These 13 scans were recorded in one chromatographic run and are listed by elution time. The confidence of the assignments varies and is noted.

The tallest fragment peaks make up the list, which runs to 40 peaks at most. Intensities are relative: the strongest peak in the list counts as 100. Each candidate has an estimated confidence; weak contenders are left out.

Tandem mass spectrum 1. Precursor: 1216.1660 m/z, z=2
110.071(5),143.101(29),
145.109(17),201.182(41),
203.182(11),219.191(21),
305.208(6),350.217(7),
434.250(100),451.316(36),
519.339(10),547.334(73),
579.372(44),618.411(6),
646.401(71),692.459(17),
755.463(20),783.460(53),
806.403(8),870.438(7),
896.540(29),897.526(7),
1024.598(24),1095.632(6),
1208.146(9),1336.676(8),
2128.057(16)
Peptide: (+304.21)-EIVHIQAGQC(+57.02)GNQIGAK(+304.21)
Probability correct: 0.50
Alternative assignments: (+304.21)-EIVHLQAGQC(+57.02)GNQIGAK(+304.21) (prob. 0.50)
Mass alone cannot separate the I and L versions.
Precursor neutral mass: 2430.317 Da
Matched peaks, assuming the first: 110.071 imm(H), 305.208 whole tag, 350.217 int. IVH, 434.250 b1, 451.316 y1, 519.339 a2, 547.334 b2, 579.372 y3, 618.411 a3, 646.401 b3, 692.459 y4, 755.463 a4, 783.460 b4, 806.403 b12++, 870.438 b13++, 896.540 b5, 1024.598 b6, 1095.632 b7, 1336.676 y10

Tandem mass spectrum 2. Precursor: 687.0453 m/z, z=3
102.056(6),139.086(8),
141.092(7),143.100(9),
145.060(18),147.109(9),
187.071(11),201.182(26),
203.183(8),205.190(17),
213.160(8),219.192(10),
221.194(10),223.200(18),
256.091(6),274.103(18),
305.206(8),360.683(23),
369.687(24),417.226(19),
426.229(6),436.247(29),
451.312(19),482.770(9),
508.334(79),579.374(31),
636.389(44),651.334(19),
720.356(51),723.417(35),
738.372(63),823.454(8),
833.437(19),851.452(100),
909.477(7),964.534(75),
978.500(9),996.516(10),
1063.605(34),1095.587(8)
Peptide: (+304.21)-MSQSIIVSGESGAGK(+304.21)
Probability correct: 0.99
Precursor neutral mass: 2058.114 Da
Matched peaks: 102.056 imm(E), 145.060 int. SG, 187.071 int. GE, 436.247 b1, 451.312 y1, 508.334 y2, 579.374 y3, 636.389 y4, 651.334 b3, 720.356 b4-H2O, 723.417 y5, 738.372 b4, 823.454 a5, 833.437 b5-H2O, 851.452 b5, 909.477 y7, 964.534 b6, 978.500 y8-H2O, 996.516 y8, 1063.605 b7, 1095.587 y9

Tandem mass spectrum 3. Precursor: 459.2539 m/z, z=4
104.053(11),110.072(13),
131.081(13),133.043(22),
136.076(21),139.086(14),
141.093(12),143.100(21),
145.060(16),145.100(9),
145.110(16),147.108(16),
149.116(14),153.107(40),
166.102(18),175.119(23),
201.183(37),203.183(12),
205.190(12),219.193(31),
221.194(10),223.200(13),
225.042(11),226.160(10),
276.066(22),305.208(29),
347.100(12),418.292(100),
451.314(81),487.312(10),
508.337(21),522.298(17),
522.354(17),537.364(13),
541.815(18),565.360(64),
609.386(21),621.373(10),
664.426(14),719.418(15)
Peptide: (+304.21)-LFVSGAC(+57.02)DASAK(+304.21)
Probability correct: 0.99
Precursor neutral mass: 1832.986 Da
Matched peaks: 133.043 imm(C(cam)), 226.160 y1++, 305.208 whole tag, 347.100 int. AC(+57.02)D, 418.292 b1, 451.314 y1, 522.354 y2, 537.364 a2, 565.360 b2, 609.386 y3, 664.426 b3

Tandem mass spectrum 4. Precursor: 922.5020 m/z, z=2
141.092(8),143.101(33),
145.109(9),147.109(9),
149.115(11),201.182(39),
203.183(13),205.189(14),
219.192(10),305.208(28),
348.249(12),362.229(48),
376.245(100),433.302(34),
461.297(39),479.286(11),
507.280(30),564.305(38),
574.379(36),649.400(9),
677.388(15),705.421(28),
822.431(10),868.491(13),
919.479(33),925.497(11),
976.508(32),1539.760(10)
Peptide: (+304.21)-GVLMYGPPGC(+57.02)GK(+304.21)
Probability correct: 0.99
Precursor neutral mass: 1842.989 Da
Matched peaks: 305.208 whole tag, 362.229 b1, 433.302 a2, 461.297 b2, 574.379 b3, 705.421 b4, 822.431 y5, 868.491 b5, 919.479 y6, 925.497 b6, 976.508 y7

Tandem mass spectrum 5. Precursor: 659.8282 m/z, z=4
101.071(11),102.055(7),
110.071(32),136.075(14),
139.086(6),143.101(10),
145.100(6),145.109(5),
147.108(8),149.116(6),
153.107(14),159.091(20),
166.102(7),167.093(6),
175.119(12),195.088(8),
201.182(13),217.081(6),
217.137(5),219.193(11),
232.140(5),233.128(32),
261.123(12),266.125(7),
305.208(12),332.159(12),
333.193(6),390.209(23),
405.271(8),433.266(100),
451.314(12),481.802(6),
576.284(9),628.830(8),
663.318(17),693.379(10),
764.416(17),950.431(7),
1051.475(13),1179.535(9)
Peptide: (+304.21)-QPYAVSELAGHQTSAESWGTGR
Probability correct: 0.99
Precursor neutral mass: 2635.284 Da
Matched peaks: 101.071 imm(Q), 102.055 imm(E), 110.071 imm(H), 136.075 imm(Y), 159.091 imm(W), 167.093 int. GH-CO, 175.119 y1, 195.088 int. GH, 217.081 int. SE, 232.140 y2, 233.128 int. PY-CO, 261.123 int. PY, 266.125 int. HQ, 332.159 y6++, 333.193 y3, 390.209 y4, 405.271 a1, 433.266 b1, 576.284 y5, 663.318 y6, 693.379 b3, 764.416 b4, 950.431 y9, 1051.475 y10, 1179.535 y11

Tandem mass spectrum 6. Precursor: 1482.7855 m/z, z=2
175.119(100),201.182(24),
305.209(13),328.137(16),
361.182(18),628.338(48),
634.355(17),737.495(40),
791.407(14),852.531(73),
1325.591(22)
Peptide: (+304.21)-K(+304.21)DLYANNVLSGGTTMYPGIADR
Probability correct: 0.90
Precursor neutral mass: 2963.556 Da
Matched peaks: 175.119 y1, 305.209 whole tag, 361.182 y3, 628.338 y6, 791.407 y7, 852.531 b2, 1325.591 y13

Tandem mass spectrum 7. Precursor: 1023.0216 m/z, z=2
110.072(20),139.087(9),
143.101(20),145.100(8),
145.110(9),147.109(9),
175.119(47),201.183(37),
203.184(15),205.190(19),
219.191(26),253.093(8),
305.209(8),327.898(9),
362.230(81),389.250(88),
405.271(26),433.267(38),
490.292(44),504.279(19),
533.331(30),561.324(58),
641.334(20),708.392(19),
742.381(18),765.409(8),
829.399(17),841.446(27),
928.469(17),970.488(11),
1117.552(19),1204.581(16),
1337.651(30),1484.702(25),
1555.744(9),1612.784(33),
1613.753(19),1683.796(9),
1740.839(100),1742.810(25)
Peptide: (+304.21)-GAGAFGYFEVTHDITR
Probability correct: 0.99
Precursor neutral mass: 2044.029 Da
Matched peaks: 110.072 imm(H), 175.119 y1, 253.093 int. HD, 305.209 whole tag, 362.230 b1, 389.250 y3, 405.271 a2, 433.267 b2, 490.292 b3, 504.279 y4, 533.331 a4, 561.324 b4, 641.334 y5, 708.392 b5, 742.381 y6, 765.409 b6, 841.446 y7, 928.469 b7, 970.488 y8, 1117.552 y9, 1204.581 b9, 1337.651 y11, 1484.702 y12, 1555.744 y13, 1612.784 y14, 1683.796 y15

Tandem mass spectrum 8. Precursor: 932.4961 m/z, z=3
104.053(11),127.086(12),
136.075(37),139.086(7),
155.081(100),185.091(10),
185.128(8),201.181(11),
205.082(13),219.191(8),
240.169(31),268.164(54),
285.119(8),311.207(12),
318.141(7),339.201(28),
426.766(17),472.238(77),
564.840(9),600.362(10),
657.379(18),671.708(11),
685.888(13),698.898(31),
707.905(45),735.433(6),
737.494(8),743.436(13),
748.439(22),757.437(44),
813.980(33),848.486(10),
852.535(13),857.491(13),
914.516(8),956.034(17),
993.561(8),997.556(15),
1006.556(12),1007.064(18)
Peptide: (+304.21)-K(+304.21)DLYANTVLSGGTTMYPGIAD
Probability correct: 0.99
Precursor neutral mass: 2794.466 Da
Matched peaks: 104.053 imm(M), 127.086 int. PG-CO, 136.075 imm(Y), 155.081 int. PG, 185.128 int. IA, 205.082 y2, 268.164 int. PGI, 318.141 int. YPG, 339.201 int. PGIA, 426.766 b2++, 472.238 y5, 564.840 b4++, 600.362 b5++, 657.379 b6++, 698.898 b7-H2O++, 707.905 b7++, 737.494 b1, 748.439 b8-H2O++, 757.437 b8++, 813.980 b9++, 848.486 b10-H2O++, 852.535 b2, 857.491 b10++, 914.516 b12++, 956.034 b13-H2O++, 1006.556 b14-H2O++, 1007.064 b14-NH3++

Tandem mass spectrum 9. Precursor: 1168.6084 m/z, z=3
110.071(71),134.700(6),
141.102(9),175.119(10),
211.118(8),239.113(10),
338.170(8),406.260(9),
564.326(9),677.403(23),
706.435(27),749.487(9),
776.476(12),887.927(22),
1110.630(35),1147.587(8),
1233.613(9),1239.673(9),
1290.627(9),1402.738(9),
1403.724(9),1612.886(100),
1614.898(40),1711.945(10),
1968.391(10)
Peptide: (+304.21)-TTGIVM(+15.99)DSGDGVTHTVPIYEGYALPHAILR
Probability correct: 0.90
Precursor neutral mass: 3502.803 Da
Matched peaks: 110.071 imm(H), 175.119 y1, 211.118 int. TH-CO, 239.113 int. TH, 406.260 b1, 564.326 b3, 677.403 b4, 706.435 y6, 776.476 b5, 887.927 b15-H2O++, 1110.630 y10, 1233.613 y23++, 1239.673 y11, 1402.738 y12, 1612.886 y14, 1711.945 y15

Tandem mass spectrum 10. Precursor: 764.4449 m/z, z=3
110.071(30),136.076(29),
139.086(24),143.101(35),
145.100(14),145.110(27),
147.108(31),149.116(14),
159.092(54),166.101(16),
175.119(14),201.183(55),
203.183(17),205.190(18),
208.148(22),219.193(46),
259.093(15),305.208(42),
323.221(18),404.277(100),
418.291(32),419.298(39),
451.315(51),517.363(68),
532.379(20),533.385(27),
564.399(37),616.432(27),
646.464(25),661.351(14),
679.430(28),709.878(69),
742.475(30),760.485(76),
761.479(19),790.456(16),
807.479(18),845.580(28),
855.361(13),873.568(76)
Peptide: (+304.21)-VLVSGLPPSGSWQDLK(+304.21)
Probability correct: 0.99
Precursor neutral mass: 2290.313 Da
Matched peaks: 159.092 imm(W), 305.208 whole tag, 404.277 b1, 451.315 y1, 517.363 b2, 564.399 y2, 616.432 b3, 661.351 y9++, 679.430 y3, 709.878 y10++, 742.475 b5-H2O, 760.485 b5, 790.456 y4-NH3, 807.479 y4, 873.568 b6

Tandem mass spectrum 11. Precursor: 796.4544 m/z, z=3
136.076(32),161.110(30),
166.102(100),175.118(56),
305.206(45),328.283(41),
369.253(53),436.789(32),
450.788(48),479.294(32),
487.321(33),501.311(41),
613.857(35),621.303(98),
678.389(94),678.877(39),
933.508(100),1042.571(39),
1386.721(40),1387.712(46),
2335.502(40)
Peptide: (+304.21)-K(+304.21)YTPQEVAMATVTALR
Probability correct: 0.90
Precursor neutral mass: 2386.341 Da
Matched peaks: 136.076 imm(Y), 175.118 y1, 369.253 b1++, 450.788 b2++, 501.311 b3++, 613.857 b5++, 678.389 b6++, 933.508 y9, 1386.721 y13

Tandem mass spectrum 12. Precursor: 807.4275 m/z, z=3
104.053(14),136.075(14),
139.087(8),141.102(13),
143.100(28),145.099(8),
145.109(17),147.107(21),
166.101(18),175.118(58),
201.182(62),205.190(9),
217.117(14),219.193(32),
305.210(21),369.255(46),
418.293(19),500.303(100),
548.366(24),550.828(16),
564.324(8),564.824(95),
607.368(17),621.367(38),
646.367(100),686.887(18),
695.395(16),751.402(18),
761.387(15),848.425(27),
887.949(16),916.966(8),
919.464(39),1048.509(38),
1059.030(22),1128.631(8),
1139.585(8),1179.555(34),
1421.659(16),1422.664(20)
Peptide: (+304.21)-K(+304.21)FDEIMEASDGIMVAR
Probability correct: 0.99
Precursor neutral mass: 2419.261 Da
Matched peaks: 104.053 imm(M), 175.118 y1, 305.210 whole tag, 369.255 b1++, 500.303 b3++, 564.824 b4++, 621.367 b5++, 646.367 y6, 686.887 b6++, 751.402 b7++, 761.387 y7, 848.425 y8, 887.949 b10++, 919.464 y9, 1048.509 y10, 1128.631 b4, 1179.555 y11, 1421.659 y13, 1422.664 y13 isotope

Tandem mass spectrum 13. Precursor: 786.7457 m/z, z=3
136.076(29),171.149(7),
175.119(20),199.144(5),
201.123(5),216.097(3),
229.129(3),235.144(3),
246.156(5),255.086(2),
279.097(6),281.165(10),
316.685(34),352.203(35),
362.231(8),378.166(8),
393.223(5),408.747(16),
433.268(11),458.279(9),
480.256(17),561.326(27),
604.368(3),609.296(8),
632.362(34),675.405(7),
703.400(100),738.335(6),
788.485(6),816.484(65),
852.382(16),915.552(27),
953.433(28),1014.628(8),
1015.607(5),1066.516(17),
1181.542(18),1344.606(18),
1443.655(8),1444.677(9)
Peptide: (+304.21)-GAQAAIVVYDITNEESFAR
Probability correct: 0.99
Precursor neutral mass: 2357.215 Da
Matched peaks: 136.076 imm(Y), 171.149 int. VV-CO, 175.119 y1, 199.144 int. VV, 216.097 int. TN, 229.129 y2-NH3, 246.156 y2, 279.097 int. YD, 362.231 b1, 378.166 int. VYD, 393.223 y3, 433.268 b2, 480.256 y4, 561.326 b3, 604.368 a4, 609.296 y5, 632.362 b4, 675.405 a5, 703.400 b5, 738.335 y6, 788.485 a6, 816.484 b6, 852.382 y7, 915.552 b7, 953.433 y8, 1014.628 b8, 1066.516 y9, 1181.542 y10, 1344.606 y11, 1443.655 y12

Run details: Peptides were generated by digestion with trypsin. The spectra were recorded on Q Exactive.